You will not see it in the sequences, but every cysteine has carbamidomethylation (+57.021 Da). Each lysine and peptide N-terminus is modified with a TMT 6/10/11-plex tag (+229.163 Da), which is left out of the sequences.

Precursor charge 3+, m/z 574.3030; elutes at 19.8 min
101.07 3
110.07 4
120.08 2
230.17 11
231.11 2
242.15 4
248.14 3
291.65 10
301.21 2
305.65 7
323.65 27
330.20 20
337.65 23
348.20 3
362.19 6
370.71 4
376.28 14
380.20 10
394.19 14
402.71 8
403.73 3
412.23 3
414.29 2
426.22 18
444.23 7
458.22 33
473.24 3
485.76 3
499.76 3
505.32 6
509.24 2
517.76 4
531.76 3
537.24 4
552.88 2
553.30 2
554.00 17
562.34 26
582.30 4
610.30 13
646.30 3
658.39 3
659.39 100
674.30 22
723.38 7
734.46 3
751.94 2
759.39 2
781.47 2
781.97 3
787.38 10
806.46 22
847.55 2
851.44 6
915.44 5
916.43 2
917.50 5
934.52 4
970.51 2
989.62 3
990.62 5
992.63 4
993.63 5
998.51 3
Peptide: M[+15.9949]CHLQFPGEK - 99%
Mods: oxidation on M1
Calculated mass: 1719.8842 Da
Precursor error: +1.7 ppm
Matched intensity: 68%
From protein: Prostate and testis expressed protein 1 (PATE1, Q8WXA2)
Protein positions: 50-59
Species: Homo sapiens
Observed mass: 1719.887 Da
Annotated peaks:
101.07  imm Q
110.07  imm H
120.08  imm F
230.17  intact tag
242.15  internal LQ
330.20  y4²⁺
337.65  b3²⁺
376.28  y1
394.19  b4²⁺
403.73  y5²⁺
458.22  b5²⁺
473.24  b2-CH4SO
505.32  y2
509.24  a2
531.76  b6²⁺
537.24  b2
562.34  y3
610.30  b3-CH4SO
646.30  a3
659.39  y4
674.30  b3
723.38  b4-CH4SO
759.39  a4
787.38  b4
806.46  y5
851.44  b5-CH4SO
915.44  b5
917.50  y6-NH3
934.52  y6
998.51  b6-CH4SO

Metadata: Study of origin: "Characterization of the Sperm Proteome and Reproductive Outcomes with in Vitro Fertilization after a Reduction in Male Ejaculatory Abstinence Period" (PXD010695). The sample material stems from Homo sapiens. Recorded for this sample: material: sperm from semen; clinical group: normal. Proteolysis: trypsin. The spectra come from Orbitrap Fusion, and fragmentation was by HCD.